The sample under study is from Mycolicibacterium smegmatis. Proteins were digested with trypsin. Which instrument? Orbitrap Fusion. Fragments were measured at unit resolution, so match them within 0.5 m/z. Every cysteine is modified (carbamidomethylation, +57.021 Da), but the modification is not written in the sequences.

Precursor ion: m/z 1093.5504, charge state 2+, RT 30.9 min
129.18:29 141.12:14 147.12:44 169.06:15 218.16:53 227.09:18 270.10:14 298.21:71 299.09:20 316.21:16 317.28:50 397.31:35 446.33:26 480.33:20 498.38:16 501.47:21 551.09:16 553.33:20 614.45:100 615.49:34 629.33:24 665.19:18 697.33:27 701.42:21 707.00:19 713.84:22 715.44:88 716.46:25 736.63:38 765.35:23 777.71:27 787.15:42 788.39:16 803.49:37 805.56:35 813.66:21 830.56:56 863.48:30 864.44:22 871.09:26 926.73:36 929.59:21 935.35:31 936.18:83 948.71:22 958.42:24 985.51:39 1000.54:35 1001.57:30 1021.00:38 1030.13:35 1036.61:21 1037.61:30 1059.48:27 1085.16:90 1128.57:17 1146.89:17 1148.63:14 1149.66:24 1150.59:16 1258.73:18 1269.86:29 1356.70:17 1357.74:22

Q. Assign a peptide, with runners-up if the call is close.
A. SREKAEEQGLEVDTPAEVAK, near certain, 99%

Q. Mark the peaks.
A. 147.12 y1 | 218.16 y2 | 317.28 y3 | 446.33 y4 | 614.45 y6 | 715.44 y7 | 830.56 y8 | 929.59 y9 | 501.47 b4 | 701.42 b6 | 958.42 b8 | 1128.57 b10 | 629.33 b11++ | 736.63 b13++ | 787.15 b14++ | 871.09 b16++ | 129.18 y1-H2O | 227.09 b2-NH3 | 1356.70 y13 or b12 | 615.49 y6 isotope | 716.46 y7 isotope

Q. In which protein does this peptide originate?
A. Ketol-acid reductoisomerase (NADP(+)) (ilvC, A0QUX8), residues 54 to 73.

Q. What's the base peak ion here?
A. m/z 614.45 is labelled y6, which refers to the last 6 residues (PAEVAK), charge 1+.

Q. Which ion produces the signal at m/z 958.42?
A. The annotation at m/z 958.42 is b8, which stands for the first 8 residues (SREKAEEQ), charge 1+.